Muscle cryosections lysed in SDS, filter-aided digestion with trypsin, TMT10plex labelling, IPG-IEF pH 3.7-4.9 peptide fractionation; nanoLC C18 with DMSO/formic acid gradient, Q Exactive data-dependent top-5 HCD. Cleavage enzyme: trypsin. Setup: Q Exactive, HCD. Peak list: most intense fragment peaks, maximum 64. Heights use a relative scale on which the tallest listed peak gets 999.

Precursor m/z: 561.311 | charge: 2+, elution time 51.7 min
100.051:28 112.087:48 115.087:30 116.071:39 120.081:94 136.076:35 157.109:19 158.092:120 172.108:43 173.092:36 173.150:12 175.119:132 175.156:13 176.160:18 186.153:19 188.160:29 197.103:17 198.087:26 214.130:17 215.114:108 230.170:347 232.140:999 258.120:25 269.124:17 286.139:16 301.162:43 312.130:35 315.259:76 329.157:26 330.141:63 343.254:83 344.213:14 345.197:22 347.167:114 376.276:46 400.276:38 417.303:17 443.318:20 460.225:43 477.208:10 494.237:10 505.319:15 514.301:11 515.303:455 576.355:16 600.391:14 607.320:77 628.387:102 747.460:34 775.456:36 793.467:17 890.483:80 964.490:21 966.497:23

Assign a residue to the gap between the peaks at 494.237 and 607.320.
The gap amounts to 113.083; the matching residue is leucine or isoleucine (L/I) at residue mass 113.084.

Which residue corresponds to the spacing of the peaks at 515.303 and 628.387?
Here the gap is 113.084, a match for leucine or isoleucine (L/I) with its residue mass of 113.084.

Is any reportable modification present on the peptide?
Yes, specifically a TMT 6/10/11-plex tag on the N-terminus and deamidation on N6.

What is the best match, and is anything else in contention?
1. [TMT6plex]-IGDLFN[Deamidated]GR	very high

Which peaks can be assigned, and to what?
y1 at 175.119, y2 at 232.140, y3 at 347.167, y4 at 494.237, y5 at 607.320, b1 at 343.254, b2 at 400.276, b3 at 515.303, b4 at 628.387, b5 at 775.456, b6 at 890.483, y1-H2O at 157.109, y1-NH3 at 158.092, y2-H2O at 214.130, y2-NH3 at 215.114, y3-H2O at 329.157, y3-NH3 at 330.141, y4-NH3 at 477.208, a1 at 315.259, a4 at 600.391, a5 at 747.460, internal-GDL at 286.139, immonium R-NH3 at 112.087, immonium F at 120.081, tag ion at 230.170

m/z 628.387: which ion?
What appears at m/z 628.387 is b4, namely the first 4 residues (IGDL), charge 1+.

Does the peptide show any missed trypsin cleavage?
None present.

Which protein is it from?
SRSF protein kinase 1 (Srpk1, O70551), residues 72 to 79; number of other genes with the same peptide: 2.